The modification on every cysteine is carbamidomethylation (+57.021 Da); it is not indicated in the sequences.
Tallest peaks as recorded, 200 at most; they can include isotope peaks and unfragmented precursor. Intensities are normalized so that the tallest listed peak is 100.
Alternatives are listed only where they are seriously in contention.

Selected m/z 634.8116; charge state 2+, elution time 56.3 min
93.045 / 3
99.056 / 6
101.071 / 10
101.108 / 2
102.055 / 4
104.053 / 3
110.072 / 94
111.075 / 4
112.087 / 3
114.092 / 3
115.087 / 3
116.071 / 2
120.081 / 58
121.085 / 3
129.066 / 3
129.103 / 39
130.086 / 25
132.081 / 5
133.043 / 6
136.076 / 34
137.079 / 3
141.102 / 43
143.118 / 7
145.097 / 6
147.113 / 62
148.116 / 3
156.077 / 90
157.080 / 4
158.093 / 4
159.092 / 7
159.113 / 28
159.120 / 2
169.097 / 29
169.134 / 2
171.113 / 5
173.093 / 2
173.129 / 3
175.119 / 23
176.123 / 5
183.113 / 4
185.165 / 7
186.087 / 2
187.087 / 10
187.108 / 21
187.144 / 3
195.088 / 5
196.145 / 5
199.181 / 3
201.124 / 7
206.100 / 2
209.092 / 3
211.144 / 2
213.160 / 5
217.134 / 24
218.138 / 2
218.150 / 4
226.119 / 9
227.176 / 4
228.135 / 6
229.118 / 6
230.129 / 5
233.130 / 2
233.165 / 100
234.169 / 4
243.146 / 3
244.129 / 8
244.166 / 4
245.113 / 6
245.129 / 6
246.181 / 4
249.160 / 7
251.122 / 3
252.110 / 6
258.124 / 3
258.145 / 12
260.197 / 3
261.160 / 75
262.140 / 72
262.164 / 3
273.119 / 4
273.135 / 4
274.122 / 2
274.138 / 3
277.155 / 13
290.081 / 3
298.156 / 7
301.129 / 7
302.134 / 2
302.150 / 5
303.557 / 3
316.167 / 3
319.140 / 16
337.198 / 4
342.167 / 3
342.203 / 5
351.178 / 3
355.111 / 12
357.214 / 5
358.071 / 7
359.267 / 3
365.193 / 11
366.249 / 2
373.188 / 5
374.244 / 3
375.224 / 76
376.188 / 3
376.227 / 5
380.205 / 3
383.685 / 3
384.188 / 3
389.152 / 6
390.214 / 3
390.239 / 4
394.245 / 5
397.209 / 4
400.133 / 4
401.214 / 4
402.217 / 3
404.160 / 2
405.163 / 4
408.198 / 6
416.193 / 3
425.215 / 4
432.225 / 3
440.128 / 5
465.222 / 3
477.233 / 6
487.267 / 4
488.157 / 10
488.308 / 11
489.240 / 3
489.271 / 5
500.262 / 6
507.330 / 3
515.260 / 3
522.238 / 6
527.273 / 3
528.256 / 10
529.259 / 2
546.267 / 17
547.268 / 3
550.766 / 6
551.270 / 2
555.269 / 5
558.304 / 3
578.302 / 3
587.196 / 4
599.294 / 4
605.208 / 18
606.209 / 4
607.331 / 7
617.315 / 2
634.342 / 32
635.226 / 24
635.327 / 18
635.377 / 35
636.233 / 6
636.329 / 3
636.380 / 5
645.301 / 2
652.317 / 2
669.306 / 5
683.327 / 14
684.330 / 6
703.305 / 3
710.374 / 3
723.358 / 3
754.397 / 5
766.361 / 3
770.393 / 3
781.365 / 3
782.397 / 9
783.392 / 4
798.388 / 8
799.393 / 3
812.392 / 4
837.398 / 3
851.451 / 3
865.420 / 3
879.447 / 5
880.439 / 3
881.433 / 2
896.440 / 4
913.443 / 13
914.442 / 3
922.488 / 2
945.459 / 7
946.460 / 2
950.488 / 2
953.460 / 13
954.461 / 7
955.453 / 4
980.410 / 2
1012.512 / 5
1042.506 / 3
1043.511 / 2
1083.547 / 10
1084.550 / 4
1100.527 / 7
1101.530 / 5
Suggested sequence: APFGGGVHGGLYH
Conf.: almost certain
Modified residues: none; Molecular formula: C59H81N17O15; Intensity explained: 30%; Bond coverage: 10 of 12; Measured neutral mass: 1267.609 Da; Specificity: one end was not made by the enzyme; Order not fixed by the main ion series: none
Interpreted peaks: 110.072: immonium H | 111.075: immonium H isotope | 120.081: immonium F | 121.085: immonium F isotope | 136.076: immonium Y | 137.079: immonium Y isotope | 141.102: a2 | 156.077: y1 | 157.080: y1 isotope | 169.097: b2 | 228.135: int(GGL) | 252.110: int(HGG) | 298.156: b3-H2O | 301.129: y2-H2O | 302.134: y2-H2O isotope | 302.150: int(PFG) | 316.167: b3 | 319.140: y2 | 342.167: y6++ | 351.178: int(GGVH) | 365.193: int(HGGL) | 373.188: b4 | 416.193: int(PFGGG) | 432.225: y3 | 477.233: y10++ | 515.260: int(PFGGGV) | 546.267: y5 | 547.268: y5 isotope | 550.766: y11++ | 551.270: y11++ isotope | 599.294: y12++ | 683.327: y6 | 684.330: y6 isotope | 723.358: b8 | 782.397: y7 | 837.398: b10 | 896.440: y9 | 922.488: a11 | 950.488: b11 | 953.460: y10 | 954.461: y10 isotope | 1100.527: y11 | 1101.530: y11 isotope

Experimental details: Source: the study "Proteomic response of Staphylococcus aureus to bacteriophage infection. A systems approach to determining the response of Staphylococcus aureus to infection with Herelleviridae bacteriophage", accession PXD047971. This sample is of Staphylococcus aureus origin. Conditions of this sample: strain: SA191REV (sequence type 239); material: cells; medium: LB. The peptides result from digestion with trypsin. Measured on Q Exactive HF.